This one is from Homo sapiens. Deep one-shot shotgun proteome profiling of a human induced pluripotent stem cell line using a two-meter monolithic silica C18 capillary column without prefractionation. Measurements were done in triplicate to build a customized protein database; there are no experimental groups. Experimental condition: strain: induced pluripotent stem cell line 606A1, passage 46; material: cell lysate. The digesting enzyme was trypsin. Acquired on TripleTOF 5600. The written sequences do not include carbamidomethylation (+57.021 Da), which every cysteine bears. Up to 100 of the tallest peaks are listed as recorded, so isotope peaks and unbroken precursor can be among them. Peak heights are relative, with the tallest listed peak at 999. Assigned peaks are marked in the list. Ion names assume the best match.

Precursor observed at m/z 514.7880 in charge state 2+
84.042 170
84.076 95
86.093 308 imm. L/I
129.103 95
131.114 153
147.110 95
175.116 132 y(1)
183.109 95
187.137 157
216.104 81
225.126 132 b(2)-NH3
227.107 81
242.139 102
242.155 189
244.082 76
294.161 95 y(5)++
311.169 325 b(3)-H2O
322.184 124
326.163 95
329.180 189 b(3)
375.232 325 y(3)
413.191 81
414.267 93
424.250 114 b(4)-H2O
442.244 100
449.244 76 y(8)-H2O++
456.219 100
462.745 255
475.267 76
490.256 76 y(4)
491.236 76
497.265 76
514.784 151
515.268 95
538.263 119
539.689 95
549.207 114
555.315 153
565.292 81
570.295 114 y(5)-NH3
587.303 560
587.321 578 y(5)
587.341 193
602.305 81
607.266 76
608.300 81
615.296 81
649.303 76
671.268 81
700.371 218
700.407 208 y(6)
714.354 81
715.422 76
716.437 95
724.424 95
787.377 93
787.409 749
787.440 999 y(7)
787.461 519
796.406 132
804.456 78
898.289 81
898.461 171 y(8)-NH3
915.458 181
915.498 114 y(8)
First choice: IQSLPDLSR (firm)
PTMs: none | Formula: C44H77N13O15 | Calculated monoisotopic mass: 1027.5662 Da | Intensity explained: 36% | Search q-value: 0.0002 | Protein: Regulation of nuclear pre-mRNA domain-containing protein 1A (RPRD1A, Q96P16) | Measured neutral mass: 1027.561 Da | Order not shown by the fragments: L7-S8